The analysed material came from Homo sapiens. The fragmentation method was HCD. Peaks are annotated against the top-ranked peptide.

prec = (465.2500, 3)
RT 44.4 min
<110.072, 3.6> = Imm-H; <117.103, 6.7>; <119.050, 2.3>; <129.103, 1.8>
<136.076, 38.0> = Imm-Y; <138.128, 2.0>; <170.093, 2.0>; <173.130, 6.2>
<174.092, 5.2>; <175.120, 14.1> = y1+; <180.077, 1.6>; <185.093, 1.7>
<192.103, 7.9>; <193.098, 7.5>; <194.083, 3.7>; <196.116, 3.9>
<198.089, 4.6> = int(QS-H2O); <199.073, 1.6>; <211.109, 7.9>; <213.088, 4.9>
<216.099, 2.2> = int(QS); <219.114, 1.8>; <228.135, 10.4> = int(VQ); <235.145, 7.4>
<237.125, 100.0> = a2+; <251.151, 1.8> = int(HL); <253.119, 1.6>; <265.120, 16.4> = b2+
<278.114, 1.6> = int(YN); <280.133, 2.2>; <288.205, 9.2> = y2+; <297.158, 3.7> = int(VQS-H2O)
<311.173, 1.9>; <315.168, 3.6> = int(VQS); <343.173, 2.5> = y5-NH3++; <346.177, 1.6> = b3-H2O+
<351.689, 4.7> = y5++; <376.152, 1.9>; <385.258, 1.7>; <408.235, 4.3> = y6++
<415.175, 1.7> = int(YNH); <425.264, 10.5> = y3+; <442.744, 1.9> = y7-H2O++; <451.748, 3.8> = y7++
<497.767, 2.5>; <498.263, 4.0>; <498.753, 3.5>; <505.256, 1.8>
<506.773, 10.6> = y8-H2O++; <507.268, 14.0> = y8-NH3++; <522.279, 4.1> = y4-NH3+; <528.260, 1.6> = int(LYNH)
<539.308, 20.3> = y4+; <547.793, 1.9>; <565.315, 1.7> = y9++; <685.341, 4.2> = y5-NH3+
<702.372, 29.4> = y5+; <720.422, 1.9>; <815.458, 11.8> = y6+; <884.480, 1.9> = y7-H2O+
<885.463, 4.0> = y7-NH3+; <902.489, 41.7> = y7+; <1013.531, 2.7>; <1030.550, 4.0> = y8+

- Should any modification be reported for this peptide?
  No modification to report.

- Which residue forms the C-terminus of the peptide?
  Arginine (R)

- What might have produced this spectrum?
  1. TYVQSLYNHLR (confidence 90%)

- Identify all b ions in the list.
  b2.

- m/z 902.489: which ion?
  m/z 902.489 = y7+; the last 7 residues (SLYNHLR), charge 1+.

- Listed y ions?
  y1, y2, y3, y4, y5, y6, y7, y8 and y9.

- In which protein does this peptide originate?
  Smoothelin-like protein 2 (SMTNL2, Q2TAL5), residues 448 to 458; it is shared, with other genes numbering 1.